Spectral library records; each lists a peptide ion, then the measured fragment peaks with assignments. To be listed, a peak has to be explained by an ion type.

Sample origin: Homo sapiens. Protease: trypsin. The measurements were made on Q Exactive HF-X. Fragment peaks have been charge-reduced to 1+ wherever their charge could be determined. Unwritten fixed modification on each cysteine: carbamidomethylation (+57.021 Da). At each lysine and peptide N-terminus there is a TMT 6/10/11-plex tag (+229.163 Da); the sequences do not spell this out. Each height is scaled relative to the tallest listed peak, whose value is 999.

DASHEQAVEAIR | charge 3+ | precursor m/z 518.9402
101.071 62 immonium Q
102.055 66 immonium E
110.072 684 immonium H
158.093 64 y1-NH3
175.119 243 y1
230.171 999 intact tag
271.176 57 y2-NH3
345.198 66 b1
359.240 105 y3
371.192 65 int. AVEA
416.236 113 b2
475.272 86 a3
484.736 64 b7²⁺
485.259 83 b3-H2O
488.285 93 y4
503.268 416 b3
612.332 328 a4
622.317 63 b4-H2O
640.327 274 b4
658.389 127 y6
769.370 171 b5
769.423 69 y7-NH3
786.449 90 y7
897.429 144 b6
915.491 70 y8
Match confidence: very high, 99%

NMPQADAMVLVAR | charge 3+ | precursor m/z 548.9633
104.053 188 immonium M
158.093 95 y1-NH3
175.119 320 y1
185.165 73 int. VL-CO
187.072 45 int. AD
203.085 42 int. AM
203.122 52 int. MV-CO
213.160 90 int. VL
226.119 130 int. PQ
229.130 85 y2-NH3
230.171 572 intact tag
231.117 52 int. MV
246.157 52 y2
258.109 40 int. ADA
302.154 43 int. AMV
328.199 58 y3-NH3
344.214 487 b1
345.225 52 y3
412.184 67 int. PQAD
447.260 212 a2
458.310 350 y4
475.254 999 b2
557.379 311 y5
572.307 89 b3
672.372 60 a4
688.419 187 y6
700.367 259 b4
759.456 161 y7
771.404 66 b5
874.483 42 y8
886.432 160 b6
Match confidence: very high, 99%